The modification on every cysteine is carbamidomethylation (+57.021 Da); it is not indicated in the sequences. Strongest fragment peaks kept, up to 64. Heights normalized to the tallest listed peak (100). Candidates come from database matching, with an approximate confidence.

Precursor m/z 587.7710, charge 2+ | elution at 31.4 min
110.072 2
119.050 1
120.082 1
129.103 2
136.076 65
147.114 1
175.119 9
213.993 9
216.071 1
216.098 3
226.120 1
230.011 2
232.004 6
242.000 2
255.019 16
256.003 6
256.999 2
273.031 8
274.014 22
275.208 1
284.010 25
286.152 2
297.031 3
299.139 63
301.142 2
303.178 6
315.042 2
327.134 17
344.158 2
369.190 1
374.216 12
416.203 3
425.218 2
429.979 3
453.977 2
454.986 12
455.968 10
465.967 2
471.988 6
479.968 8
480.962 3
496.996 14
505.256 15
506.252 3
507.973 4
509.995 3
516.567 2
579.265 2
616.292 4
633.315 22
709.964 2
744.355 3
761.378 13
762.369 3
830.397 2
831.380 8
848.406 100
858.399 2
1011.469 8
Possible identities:
1. YYSQQMAQR - 99%
Modified residues: none
Theoretical neutral mass: 1173.5237 Da
Matched intensity: 63%
Cleavages seen: 8 of 8
Source protein: Guanylate-binding protein 6 (GBP6, Q6ZN66)
Protein positions: 333-341
Protein's organism: Homo sapiens
Marked peaks:
110.072 2 ?
119.050 1 ?
120.082 1 ?
129.103 2 ?
136.076 65 Imm-Y
147.114 1 ?
175.119 9 y1
213.993 9 ?
216.071 1 ?
216.098 3 int. SQ
226.120 1 ?
230.011 2 ?
232.004 6 ?
242.000 2 ?
255.019 16 ?
256.003 6 ?
256.999 2 ?
273.031 8 ?
274.014 22 ?
275.208 1 ?
284.010 25 ?
286.152 2 y2-NH3
297.031 3 ?
299.139 63 a2
301.142 2 ?
303.178 6 y2
315.042 2 ?
327.134 17 b2
344.158 2 int. SQQ
369.190 1 ?
374.216 12 y3
416.203 3 ?
425.218 2 ?
429.979 3 ?
453.977 2 ?
454.986 12 ?
455.968 10 ?
465.967 2 ?
471.988 6 ?
479.968 8 ?
480.962 3 ?
496.996 14 ?
505.256 15 y4
506.252 3 ?
507.973 4 ?
509.995 3 ?
516.567 2 ?
579.265 2 ?
616.292 4 y5-NH3
633.315 22 y5
709.964 2 ?
744.355 3 ?
761.378 13 y6
762.369 3 ?
830.397 2 y7-H2O
831.380 8 y7-NH3
848.406 100 y7
858.399 2 ?
1011.469 8 y8

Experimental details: Taxonomy: Homo sapiens. The spectra were recorded with HCD fragmentation.